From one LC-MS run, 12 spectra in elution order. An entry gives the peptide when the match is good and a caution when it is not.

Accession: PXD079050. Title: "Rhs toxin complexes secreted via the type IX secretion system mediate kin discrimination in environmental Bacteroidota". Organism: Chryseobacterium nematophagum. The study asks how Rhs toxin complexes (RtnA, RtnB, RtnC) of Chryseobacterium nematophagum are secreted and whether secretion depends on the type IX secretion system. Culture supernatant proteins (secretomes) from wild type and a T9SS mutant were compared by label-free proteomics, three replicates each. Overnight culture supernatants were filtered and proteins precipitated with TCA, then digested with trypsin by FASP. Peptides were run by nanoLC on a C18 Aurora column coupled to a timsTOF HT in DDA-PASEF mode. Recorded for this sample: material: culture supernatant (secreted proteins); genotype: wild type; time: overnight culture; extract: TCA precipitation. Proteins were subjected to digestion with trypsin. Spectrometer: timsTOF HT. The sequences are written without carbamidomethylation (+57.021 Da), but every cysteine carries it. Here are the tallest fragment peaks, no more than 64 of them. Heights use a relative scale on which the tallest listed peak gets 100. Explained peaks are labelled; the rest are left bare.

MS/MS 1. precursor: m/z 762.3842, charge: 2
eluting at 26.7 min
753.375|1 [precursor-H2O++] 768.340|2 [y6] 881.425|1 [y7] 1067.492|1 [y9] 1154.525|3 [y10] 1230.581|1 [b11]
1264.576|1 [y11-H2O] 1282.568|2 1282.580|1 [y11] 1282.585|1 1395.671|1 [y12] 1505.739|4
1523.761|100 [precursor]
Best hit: KIQSGEISEEEFK
Confidence in the match: fairly confident

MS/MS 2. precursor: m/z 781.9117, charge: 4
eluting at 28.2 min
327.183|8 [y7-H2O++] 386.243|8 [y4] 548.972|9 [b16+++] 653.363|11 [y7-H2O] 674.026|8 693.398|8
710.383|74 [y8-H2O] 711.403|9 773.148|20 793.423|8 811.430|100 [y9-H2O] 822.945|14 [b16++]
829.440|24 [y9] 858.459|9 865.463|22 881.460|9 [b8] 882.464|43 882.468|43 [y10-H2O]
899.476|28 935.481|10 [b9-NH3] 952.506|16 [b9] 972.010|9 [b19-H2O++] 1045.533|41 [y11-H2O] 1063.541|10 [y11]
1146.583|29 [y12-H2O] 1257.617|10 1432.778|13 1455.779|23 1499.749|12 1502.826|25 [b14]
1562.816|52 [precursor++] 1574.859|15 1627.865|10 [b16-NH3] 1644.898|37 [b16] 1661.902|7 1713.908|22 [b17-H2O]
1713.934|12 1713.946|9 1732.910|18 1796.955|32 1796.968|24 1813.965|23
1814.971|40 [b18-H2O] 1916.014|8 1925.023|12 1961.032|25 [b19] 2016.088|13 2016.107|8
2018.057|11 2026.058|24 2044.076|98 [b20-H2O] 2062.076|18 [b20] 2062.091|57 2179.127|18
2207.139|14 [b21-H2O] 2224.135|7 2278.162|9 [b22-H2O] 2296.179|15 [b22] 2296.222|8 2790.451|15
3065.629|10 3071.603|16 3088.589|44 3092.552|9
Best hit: VAEPVKQEAPKPVEAASTQTYATGTPSPAAK
Confidence in the match: fairly confident

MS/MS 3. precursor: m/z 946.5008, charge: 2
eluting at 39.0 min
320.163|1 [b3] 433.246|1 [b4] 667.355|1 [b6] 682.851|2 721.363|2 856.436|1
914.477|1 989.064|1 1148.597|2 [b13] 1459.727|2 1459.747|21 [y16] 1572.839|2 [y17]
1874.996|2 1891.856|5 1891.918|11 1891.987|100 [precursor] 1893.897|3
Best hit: TFAIPHGGGGPGVGPICVAK
Confidence in the match: tentative

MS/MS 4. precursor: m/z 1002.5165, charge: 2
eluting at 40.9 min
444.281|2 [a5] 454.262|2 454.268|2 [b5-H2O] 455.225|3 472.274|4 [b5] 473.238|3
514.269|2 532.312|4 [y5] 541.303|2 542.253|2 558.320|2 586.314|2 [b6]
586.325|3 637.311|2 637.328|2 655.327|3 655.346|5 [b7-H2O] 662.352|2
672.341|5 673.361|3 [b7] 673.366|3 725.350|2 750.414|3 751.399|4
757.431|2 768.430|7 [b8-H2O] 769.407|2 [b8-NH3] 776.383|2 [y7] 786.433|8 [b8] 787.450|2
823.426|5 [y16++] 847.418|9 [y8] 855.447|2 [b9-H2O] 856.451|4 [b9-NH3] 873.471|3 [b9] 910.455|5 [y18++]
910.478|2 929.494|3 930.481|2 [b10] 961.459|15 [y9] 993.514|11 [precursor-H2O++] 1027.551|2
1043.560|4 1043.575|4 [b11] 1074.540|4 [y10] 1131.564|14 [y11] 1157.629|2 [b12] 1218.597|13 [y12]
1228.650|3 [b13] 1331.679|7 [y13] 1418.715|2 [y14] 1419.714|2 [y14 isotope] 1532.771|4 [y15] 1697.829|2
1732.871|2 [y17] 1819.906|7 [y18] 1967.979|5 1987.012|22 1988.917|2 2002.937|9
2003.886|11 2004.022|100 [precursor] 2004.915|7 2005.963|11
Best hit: AISSLNSLSGLNADENTGIK
Confidence in the match: confident

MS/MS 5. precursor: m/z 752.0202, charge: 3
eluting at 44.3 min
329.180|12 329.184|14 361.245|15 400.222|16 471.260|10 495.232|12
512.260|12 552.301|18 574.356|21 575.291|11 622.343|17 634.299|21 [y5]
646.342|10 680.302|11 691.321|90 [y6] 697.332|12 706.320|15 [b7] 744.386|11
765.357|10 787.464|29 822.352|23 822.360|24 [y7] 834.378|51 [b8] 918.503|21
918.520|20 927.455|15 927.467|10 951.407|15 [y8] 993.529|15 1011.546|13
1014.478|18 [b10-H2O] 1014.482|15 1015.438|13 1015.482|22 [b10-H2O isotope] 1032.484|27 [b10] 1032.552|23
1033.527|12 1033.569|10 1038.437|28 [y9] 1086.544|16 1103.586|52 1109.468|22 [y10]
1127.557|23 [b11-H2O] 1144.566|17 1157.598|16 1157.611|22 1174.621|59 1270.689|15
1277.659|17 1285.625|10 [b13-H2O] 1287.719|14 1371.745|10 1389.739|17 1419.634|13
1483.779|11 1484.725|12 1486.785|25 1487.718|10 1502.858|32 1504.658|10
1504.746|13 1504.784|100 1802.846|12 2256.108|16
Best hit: MPSAVGYQPTLASEMGAMQER
Confidence in the match: fairly confident
Likely also present: SQIAANMNVNVTLK [z=2] - 329.184 is b3, 361.245 is y3, 400.222 is b4, 471.260 is b5, 574.356 is y5, 787.464 is y7, 918.503 is y8, 1032.552 is y9, 1103.586 is y10, 1174.621 is y11, 1287.719 is y12

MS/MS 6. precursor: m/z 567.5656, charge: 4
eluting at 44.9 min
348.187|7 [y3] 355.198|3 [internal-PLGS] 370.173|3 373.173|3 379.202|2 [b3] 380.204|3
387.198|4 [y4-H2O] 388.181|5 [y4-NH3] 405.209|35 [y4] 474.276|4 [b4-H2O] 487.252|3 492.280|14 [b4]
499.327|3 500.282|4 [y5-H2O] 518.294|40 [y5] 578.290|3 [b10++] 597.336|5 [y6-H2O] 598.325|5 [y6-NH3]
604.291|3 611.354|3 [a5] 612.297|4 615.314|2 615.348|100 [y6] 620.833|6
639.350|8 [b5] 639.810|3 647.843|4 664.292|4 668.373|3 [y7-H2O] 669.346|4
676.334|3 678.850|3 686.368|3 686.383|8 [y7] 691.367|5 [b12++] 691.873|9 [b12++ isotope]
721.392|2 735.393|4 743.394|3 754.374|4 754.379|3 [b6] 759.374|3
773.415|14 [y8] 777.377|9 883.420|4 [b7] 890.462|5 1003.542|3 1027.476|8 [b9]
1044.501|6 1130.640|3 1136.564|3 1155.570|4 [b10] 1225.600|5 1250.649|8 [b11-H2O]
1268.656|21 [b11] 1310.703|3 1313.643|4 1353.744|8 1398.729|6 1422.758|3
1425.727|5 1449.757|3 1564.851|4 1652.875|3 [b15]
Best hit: SYKIFDESGKLILSAPLGSNK
Confidence in the match: confident

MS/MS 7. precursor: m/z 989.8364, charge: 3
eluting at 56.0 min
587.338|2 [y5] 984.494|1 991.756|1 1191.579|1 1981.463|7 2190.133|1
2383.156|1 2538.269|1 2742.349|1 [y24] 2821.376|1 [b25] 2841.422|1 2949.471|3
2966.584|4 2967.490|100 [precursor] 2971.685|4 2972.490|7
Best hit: KPLNMILDDGGDLTNMVFDKYPELTK
Confidence in the match: tentative

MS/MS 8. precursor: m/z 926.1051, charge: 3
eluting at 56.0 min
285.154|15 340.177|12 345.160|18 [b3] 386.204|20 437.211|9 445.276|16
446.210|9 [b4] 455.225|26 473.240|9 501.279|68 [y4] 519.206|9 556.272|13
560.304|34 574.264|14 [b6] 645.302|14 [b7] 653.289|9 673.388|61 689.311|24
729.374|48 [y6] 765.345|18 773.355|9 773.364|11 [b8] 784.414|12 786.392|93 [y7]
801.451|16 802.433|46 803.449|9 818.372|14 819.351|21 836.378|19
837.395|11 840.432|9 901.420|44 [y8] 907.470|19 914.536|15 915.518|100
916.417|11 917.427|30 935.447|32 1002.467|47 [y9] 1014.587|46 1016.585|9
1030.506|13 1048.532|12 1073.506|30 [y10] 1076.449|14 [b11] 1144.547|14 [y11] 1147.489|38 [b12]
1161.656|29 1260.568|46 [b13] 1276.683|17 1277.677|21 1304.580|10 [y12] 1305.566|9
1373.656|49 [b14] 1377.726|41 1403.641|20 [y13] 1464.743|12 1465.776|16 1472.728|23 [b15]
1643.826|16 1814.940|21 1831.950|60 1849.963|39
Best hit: NMVTGAAQMDGAILVCAATDGPMPQTR
Confidence in the match: confident
Likely also present: AVNTSTDFVIQLDNAIK [z=2] - 285.154 is b3, 386.204 is b4, 445.276 is y4, 473.240 is b5, 560.304 is y5, 673.388 is y6, 689.311 is b7, 801.451 is y7, 836.378 is b8, 914.536 is y8, 935.447 is b9, 1048.532 is b10

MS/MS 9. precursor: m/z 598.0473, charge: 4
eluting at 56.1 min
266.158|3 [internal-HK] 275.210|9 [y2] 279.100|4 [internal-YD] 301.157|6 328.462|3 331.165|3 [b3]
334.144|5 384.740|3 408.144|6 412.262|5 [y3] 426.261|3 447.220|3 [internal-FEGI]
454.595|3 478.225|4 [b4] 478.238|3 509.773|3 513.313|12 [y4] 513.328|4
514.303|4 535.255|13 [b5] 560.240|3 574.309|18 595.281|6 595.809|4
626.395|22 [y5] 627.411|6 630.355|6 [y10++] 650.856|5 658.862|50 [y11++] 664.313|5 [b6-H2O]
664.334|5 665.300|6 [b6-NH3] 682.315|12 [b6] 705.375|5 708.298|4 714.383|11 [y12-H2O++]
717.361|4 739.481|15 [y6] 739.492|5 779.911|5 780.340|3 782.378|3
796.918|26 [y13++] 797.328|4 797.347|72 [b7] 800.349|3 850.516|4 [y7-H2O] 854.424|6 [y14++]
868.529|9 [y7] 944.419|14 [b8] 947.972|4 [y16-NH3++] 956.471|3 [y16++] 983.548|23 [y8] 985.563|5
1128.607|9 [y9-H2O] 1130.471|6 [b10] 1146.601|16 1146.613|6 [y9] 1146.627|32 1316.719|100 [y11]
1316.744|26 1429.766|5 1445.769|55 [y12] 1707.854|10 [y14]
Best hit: DKSFGFDFEGIYDEIITHKK
Confidence in the match: confident

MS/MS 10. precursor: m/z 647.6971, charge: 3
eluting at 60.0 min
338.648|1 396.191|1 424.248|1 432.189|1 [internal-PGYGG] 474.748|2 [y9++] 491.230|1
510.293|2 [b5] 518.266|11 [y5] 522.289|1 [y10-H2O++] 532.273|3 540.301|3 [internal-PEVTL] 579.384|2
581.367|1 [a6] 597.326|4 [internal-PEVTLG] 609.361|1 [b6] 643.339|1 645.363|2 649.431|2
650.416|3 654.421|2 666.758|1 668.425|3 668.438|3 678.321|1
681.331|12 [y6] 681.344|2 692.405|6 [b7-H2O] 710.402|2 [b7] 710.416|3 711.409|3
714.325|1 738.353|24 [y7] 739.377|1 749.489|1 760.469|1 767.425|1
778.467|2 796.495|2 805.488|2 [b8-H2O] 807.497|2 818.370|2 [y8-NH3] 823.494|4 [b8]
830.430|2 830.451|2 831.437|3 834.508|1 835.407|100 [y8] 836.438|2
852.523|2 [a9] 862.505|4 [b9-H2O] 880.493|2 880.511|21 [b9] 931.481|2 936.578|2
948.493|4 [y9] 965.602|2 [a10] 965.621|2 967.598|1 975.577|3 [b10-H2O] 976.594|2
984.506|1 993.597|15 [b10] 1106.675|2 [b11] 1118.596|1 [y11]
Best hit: LGLPEVTLGLIPGYGGTQR
Confidence in the match: confident

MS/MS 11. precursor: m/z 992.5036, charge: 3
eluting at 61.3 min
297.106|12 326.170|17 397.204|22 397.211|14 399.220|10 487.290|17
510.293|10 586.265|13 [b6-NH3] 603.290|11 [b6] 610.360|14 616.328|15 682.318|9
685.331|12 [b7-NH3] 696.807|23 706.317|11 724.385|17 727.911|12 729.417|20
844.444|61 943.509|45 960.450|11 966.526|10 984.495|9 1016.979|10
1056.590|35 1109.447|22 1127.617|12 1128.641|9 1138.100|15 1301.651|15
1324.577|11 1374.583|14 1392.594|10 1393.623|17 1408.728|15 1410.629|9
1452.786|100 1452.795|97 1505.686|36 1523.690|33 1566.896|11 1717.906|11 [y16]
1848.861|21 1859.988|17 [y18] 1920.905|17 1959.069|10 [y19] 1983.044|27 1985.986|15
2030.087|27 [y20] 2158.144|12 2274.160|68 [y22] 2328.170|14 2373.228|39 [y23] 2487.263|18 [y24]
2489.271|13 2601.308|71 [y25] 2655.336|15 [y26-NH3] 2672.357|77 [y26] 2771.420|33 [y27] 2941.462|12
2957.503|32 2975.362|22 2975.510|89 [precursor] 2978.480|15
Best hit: GFVANNVDEAVAAAEKLTTETGAQGWVVK
Confidence in the match: fairly confident

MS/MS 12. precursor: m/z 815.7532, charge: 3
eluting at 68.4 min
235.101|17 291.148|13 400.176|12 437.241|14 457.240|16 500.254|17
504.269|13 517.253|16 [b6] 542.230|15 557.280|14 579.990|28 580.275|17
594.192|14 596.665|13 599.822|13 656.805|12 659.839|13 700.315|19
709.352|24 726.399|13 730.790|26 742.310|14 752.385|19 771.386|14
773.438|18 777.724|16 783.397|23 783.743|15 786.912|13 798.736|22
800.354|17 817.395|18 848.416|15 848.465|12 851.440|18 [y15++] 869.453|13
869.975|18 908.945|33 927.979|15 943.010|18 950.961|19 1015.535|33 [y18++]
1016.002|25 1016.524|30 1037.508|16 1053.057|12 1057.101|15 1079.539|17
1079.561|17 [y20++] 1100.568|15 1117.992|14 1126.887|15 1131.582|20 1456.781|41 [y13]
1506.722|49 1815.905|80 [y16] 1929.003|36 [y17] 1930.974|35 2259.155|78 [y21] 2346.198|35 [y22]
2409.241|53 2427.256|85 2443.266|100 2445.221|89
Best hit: VSTGATLNMNGTLDNQVIIRGDR
Confidence in the match: fairly confident